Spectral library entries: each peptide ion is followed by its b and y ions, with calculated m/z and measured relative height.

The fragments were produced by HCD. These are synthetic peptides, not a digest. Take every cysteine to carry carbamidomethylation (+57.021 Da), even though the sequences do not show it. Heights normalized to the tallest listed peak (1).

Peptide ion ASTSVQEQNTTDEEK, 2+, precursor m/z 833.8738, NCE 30
147.113 | 0.13 "y1"
159.076 | 0.13 "b2"
260.124 | 0.04 "b3"
276.155 | 0.20 "y2"
347.156 | 0.18 "b4"
405.198 | 0.17 "y3"
446.225 | 0.15 "b5"
520.225 | 0.25 "y4"
574.283 | 0.09 "b6"
611.265 | 0.10 "y10++"
621.273 | 0.29 "y5"
660.799 | 0.05 "y11++"
703.326 | 0.06 "b7"
704.315 | 0.07 "y12++"
722.320 | 0.30 "y6"
754.839 | 0.03 "y13++"
836.363 | 0.52 "y7"
964.422 | 0.43 "y8"
1093.464 | 0.84 "y9"
1221.523 | 1.00 "y10"
1320.591 | 0.24 "y11"
1391.592 | 0.04 "b13"
1407.623 | 0.16 "y12"
1508.671 | 0.03 "y13"

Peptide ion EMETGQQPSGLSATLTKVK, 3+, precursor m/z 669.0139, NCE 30
147.113 | 0.28 "y1"
261.090 | 0.25 "b2"
374.276 | 0.07 "y3"
475.324 | 0.14 "y4"
588.408 | 0.15 "y5"
601.361 | 1.00 "y12++"
665.390 | 0.15 "y13++"
689.456 | 0.18 "y6"
757.930 | 0.43 "y15++"
760.493 | 0.17 "y7"
808.454 | 0.42 "y16++"
847.525 | 0.31 "y8"
872.976 | 0.26 "y17++"
1017.630 | 0.14 "y10"
1104.662 | 0.10 "y11"
1201.715 | 0.74 "y12"

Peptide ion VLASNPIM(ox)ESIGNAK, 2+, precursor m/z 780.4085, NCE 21
147.113 | 0.05 "y1"
213.160 | 0.27 "b2"
218.150 | 0.08 "y2"
284.197 | 0.21 "b3"
332.193 | 0.05 "y3"
371.229 | 0.12 "b4"
389.214 | 0.20 "y4"
485.272 | 0.33 "b5"
502.298 | 0.07 "y5"
538.276 | 0.21 "y10++"
582.325 | 0.02 "b6"
589.330 | 0.10 "y6"
595.298 | 0.15 "y11++"
638.814 | 0.19 "y12++"
674.332 | 0.66 "y13++"
695.409 | 0.04 "b7"
718.373 | 0.12 "y7"
730.874 | 0.12 "y14++"
842.444 | 0.04 "b8"
865.408 | 0.13 "y8"
971.487 | 0.04 "b9"
978.492 | 0.06 "y9"
1058.519 | 0.05 "b10"
1075.545 | 1.00 "y10"
1171.603 | 0.04 "b11"
1189.588 | 0.22 "y11"
1228.624 | 0.02 "b12"
1276.620 | 0.21 "y12"
1342.667 | 0.02 "b13"
1347.657 | 0.18 "y13"
1413.704 | 0.02 "b14"

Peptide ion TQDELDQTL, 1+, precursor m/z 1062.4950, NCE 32
132.102 | 0.05 "y1"
230.114 | 0.96 "b2"
233.150 | 0.08 "y2"
345.140 | 1.00 "b3"
361.208 | 0.06 "y3"
474.183 | 0.93 "b4"
587.267 | 0.25 "b5"
702.294 | 0.41 "b6"
830.353 | 0.09 "b7"
931.400 | 0.05 "b8"

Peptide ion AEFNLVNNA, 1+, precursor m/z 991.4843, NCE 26
201.087 | 0.11 "b2"
204.098 | 0.05 "y2"
318.141 | 0.12 "y3"
348.155 | 0.11 "b3"
417.209 | 0.07 "y4"
462.198 | 0.38 "b4"
575.282 | 1.00 "b5"
644.336 | 0.05 "y6"
674.351 | 0.41 "b6"
788.394 | 0.08 "b7"
791.405 | 0.03 "y7"
902.437 | 0.08 "b8"

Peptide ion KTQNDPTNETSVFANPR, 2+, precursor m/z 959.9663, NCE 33
175.119 | 0.02 "y1"
230.150 | 0.03 "b2"
272.172 | 0.18 "y2"
358.208 | 0.05 "b3"
386.215 | 0.11 "y3"
457.252 | 0.10 "y4"
587.278 | 0.55 "b5"
604.320 | 0.22 "y5"
703.389 | 0.05 "y6"
785.379 | 0.02 "b7"
790.421 | 0.12 "y7"
845.395 | 0.03 "y15++"
891.468 | 0.19 "y8"
1020.511 | 0.12 "y9"
1028.464 | 0.02 "b9"
1134.554 | 0.10 "y10"
1235.601 | 0.05 "y11"
1315.612 | 0.08 "b12"
1332.654 | 1.00 "y12"
1447.681 | 0.12 "y13"
1561.724 | 0.10 "y14"

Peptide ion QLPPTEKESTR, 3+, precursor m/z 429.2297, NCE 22
175.119 | 0.01 "y1"
242.150 | 0.06 "b2"
276.167 | 0.01 "y2"
310.672 | 0.01 "y5++"
339.203 | 0.01 "b3"
375.193 | 0.01 "y6++"
425.717 | 0.02 "y7++"
474.243 | 0.23 "y8++"
492.241 | 0.03 "y4"
522.770 | 1.00 "y9++"
579.312 | 0.01 "y10++"
620.336 | 0.01 "y5"
666.346 | 0.01 "b6"
749.379 | 0.01 "y6"
850.427 | 0.01 "y7"
947.479 | 0.01 "y8"

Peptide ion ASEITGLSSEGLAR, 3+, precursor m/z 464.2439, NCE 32
159.076 | 0.13 "b2"
175.119 | 0.41 "y1"
180.124 | 0.03 "y3++"
246.156 | 0.25 "y2"
288.119 | 0.07 "b3"
316.672 | 0.02 "y6++"
359.240 | 0.11 "y3"
360.188 | 0.03 "y7++"
401.203 | 0.04 "b4"
416.262 | 1.00 "y4"
545.304 | 0.40 "y5"
559.272 | 0.09 "b6"
632.336 | 0.43 "y6"
672.356 | 0.09 "b7"
719.368 | 0.41 "y7"
759.388 | 0.02 "b8"
832.452 | 0.03 "y8"
846.420 | 0.02 "b9"
889.474 | 0.03 "y9"
990.521 | 0.02 "y10"

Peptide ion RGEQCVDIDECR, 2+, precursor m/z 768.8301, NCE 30
175.119 | 0.15 "y1"
214.130 | 0.02 "b2"
335.150 | 0.65 "y2"
343.172 | 0.12 "b3"
464.192 | 0.99 "y3"
471.231 | 0.03 "b4"
579.219 | 0.05 "y4"
631.262 | 0.03 "b5"
692.303 | 0.83 "y5"
730.330 | 0.11 "b6"
807.330 | 0.05 "y6"
845.357 | 1.00 "b7"
958.441 | 0.15 "b8"
1073.468 | 0.93 "b9"
1194.488 | 0.07 "y9"
1202.511 | 0.50 "b10"
1362.541 | 0.08 "b11"
1380.552 | 0.16 "y11"

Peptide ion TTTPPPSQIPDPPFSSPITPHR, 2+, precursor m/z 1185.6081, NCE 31
175.119 | 0.06 "y1"
409.231 | 0.08 "y3"
510.278 | 0.03 "y4"
618.330 | 0.04 "y11++"
720.415 | 0.05 "y6"
807.447 | 0.03 "y7"
810.399 | 0.04 "b8"
888.457 | 0.03 "y16++"
923.483 | 0.04 "b9"
985.510 | 0.18 "y18++"
1034.036 | 0.47 "y19++"
1084.560 | 0.02 "y20++"
1138.600 | 0.03 "y10"
1235.653 | 1.00 "y11"
1447.733 | 0.21 "y13"
1688.875 | 0.02 "y15"
1872.960 | 0.03 "y17"
1970.013 | 0.02 "y18"

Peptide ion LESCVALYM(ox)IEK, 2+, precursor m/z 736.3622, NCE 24
147.113 | 0.06 "y1"
243.134 | 0.48 "b2"
276.155 | 0.06 "y2"
330.166 | 0.12 "b3"
389.239 | 0.07 "y3"
490.197 | 0.10 "b4"
536.275 | 0.16 "y4"
571.783 | 0.05 "y9++"
589.265 | 0.14 "b5"
615.299 | 0.23 "y10++"
660.302 | 0.12 "b6"
679.820 | 0.04 "y11++"
699.338 | 0.42 "y5"
773.386 | 0.07 "b7"
812.422 | 0.37 "y6"
883.459 | 1.00 "y7"
936.450 | 0.03 "b8"
982.528 | 0.37 "y8"
1083.485 | 0.05 "b9"
1142.558 | 0.16 "y9"
1196.569 | 0.02 "b10"
1229.590 | 0.66 "y10"
1325.612 | 0.02 "b11"
1358.633 | 0.04 "y11"

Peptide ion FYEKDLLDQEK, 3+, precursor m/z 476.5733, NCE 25
147.113 | 0.04 "y1"
260.124 | 0.01 "y4++"
276.155 | 0.04 "y2"
311.139 | 0.11 "b2"
316.666 | 0.05 "y5++"
342.155 | 0.03 "b5++"
373.208 | 0.01 "y6++"
398.697 | 0.03 "b6++"
404.214 | 0.09 "y3"
440.182 | 0.02 "b3"
455.239 | 0.02 "b7++"
494.769 | 0.17 "y8++"
512.753 | 0.01 "b8++"
519.241 | 0.56 "y4"
559.290 | 0.58 "y9++"
568.277 | 0.01 "b4"
576.782 | 0.01 "b9++"
632.325 | 0.30 "y5"
640.822 | 1.00 "y10++"
683.304 | 0.08 "b5"
745.409 | 0.06 "y6"
796.388 | 0.20 "b6"
860.436 | 0.14 "y7"
909.472 | 0.01 "b7"
988.531 | 0.04 "y8"
1024.499 | 0.01 "b8"
1117.573 | 0.01 "y9"
1152.557 | 0.01 "b9"

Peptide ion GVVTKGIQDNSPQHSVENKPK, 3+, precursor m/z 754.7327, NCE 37
147.113 | 0.19 "y1"
157.097 | 0.37 "b2"
244.166 | 1.00 "y2"
256.166 | 0.21 "b3"
357.213 | 0.17 "b4"
372.261 | 0.20 "y3"
486.303 | 0.11 "y4"
682.849 | 0.15 "y12++"
740.363 | 0.16 "y13++"
801.446 | 0.25 "y7"
804.392 | 0.13 "y14++"
889.445 | 0.17 "y16++"
938.505 | 0.15 "y8"
1163.617 | 0.25 "y10"

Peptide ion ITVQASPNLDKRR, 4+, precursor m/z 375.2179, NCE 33
166.114 | 0.01 "y2++"
175.119 | 0.24 "y1"
215.139 | 0.12 "b2"
230.161 | 0.34 "y3++"
287.675 | 0.02 "y4++"
300.179 | 0.05 "y7+++"
344.217 | 0.06 "y5++"
401.238 | 0.19 "y6++"
442.266 | 0.10 "b4"
449.764 | 1.00 "y7++"
459.315 | 0.10 "y3"
493.281 | 0.11 "y8++"
513.303 | 0.04 "b5"
528.799 | 0.09 "y9++"
574.342 | 0.02 "y4"
584.322 | 0.09 "b11++"
592.828 | 0.06 "y10++"
642.363 | 0.01 "y11++"
687.426 | 0.01 "y5"
801.469 | 0.01 "y6"
898.522 | 0.01 "y7"
985.554 | 0.01 "y8"